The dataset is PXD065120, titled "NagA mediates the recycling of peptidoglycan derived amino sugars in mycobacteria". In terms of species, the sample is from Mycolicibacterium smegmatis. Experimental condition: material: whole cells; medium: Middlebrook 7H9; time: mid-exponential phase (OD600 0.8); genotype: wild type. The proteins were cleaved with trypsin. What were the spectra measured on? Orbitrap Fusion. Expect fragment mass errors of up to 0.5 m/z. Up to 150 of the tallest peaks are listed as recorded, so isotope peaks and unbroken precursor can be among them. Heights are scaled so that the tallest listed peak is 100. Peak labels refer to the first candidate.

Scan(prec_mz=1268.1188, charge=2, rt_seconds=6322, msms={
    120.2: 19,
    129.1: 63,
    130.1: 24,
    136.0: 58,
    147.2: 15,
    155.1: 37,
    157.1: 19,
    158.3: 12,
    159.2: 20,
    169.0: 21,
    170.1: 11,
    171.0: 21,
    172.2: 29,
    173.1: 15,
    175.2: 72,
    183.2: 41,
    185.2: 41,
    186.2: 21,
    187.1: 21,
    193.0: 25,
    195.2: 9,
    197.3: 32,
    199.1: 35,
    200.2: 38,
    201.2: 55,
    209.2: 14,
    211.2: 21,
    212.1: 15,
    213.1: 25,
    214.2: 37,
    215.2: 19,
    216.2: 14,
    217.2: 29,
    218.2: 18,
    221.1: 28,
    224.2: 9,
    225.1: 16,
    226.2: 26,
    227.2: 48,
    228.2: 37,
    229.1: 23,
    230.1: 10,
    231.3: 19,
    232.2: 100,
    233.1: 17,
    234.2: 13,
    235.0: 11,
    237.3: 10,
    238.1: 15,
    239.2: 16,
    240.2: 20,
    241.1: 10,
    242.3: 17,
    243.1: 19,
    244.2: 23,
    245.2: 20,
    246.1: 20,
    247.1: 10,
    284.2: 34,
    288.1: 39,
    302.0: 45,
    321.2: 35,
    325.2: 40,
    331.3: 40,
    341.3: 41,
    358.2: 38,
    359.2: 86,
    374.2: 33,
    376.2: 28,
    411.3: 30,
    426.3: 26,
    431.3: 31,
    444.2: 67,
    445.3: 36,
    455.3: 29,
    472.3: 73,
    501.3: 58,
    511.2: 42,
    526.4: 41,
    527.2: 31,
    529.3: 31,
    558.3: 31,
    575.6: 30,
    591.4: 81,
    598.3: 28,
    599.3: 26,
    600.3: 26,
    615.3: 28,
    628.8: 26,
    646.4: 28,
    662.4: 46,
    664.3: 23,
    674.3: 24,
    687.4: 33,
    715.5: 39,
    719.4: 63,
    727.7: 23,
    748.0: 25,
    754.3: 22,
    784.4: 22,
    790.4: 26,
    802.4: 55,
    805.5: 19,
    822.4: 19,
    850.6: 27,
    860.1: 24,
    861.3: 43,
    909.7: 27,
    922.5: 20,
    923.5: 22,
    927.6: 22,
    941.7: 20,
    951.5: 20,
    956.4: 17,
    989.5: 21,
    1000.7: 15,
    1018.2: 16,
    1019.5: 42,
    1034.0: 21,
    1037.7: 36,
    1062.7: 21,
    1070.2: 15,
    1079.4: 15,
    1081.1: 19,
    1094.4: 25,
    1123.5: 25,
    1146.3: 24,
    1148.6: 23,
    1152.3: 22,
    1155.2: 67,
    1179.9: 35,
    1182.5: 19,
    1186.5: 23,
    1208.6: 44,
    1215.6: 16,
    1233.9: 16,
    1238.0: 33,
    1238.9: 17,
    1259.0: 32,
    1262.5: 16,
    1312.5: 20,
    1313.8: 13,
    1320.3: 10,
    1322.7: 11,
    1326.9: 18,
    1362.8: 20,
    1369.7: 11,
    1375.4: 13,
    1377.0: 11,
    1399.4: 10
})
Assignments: 175.2 y1, 232.2 y2, 591.4 y5, 662.4 y6, 719.4 y7, 790.4 y8, 989.5 y10, 1155.2 y22²⁺, 227.2 b2, 941.7 b9, 214.2 y2-H2O, 209.2 b2-H2O, 923.5 b9-H2O, 199.1 a2, 1000.7 a10, 1259.0 prec-H2O²⁺, 120.2 immonium F, 136.0 immonium Y, 159.2 immonium W
ID: LIPGFGIGWSPEEYQAAGAPFDGR (prob. 99%)
Chemical formula: C118H167N29O34; Calculated mass: 2534.2230 Da; Precursor mass error: +0.0 ppm; Share of listed intensity explained: 19%; Neutral mass: 2534.223 Da